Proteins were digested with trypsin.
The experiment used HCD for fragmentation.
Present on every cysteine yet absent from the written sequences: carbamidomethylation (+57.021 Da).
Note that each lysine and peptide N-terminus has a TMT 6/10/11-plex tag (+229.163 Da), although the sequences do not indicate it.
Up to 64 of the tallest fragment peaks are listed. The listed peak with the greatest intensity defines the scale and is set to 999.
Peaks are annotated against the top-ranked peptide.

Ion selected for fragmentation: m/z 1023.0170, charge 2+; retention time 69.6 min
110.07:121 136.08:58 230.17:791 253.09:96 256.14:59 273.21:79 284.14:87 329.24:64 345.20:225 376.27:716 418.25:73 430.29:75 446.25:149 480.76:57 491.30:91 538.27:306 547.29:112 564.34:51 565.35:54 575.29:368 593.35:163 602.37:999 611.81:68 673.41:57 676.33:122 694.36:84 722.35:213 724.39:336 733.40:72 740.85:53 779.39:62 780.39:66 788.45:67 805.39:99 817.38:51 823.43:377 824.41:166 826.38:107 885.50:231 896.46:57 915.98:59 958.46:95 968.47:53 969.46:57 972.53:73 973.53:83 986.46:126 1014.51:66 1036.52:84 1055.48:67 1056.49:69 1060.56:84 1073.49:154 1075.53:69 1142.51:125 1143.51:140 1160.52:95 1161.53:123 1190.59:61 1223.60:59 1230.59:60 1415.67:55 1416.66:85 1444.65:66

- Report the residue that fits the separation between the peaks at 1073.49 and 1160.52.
  Subtraction gives 87.03, which matches the residue mass of serine (S) (87.03).

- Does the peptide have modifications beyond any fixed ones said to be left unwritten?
  No.

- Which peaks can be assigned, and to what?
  {"y(1)": 376.27, "y(3)": 602.37, "y(4)": 788.45, "y(5)": 885.50, "y(6)": 972.53, "b(1)": 345.20, "b(2)": 446.25, "b(3)": 575.29, "b(4)": 722.35, "b(6)": 986.46, "b(7)": 1073.49, "b(8)": 1160.52, "b(5)-H2O": 805.39, "b(7)-H2O": 1055.48, "b(8)-H2O": 1142.51, "a(2)": 418.25, "a(3)": 547.29, "a(4)": 694.36, "a(6)": 958.46, "parent-NH3^2": 1014.51, "internal PW-CO": 256.14, "internal PW": 284.14, "immonium Y": 136.08, "cleaved tag": 230.17, "y(6) iso1": 973.53, "b(7)-H2O iso1": 1056.49, "b(8)-H2O iso1": 1143.51, "b(8) iso1": 1161.53}

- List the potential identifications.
  1) DTEFTYSSPWPEK - 99%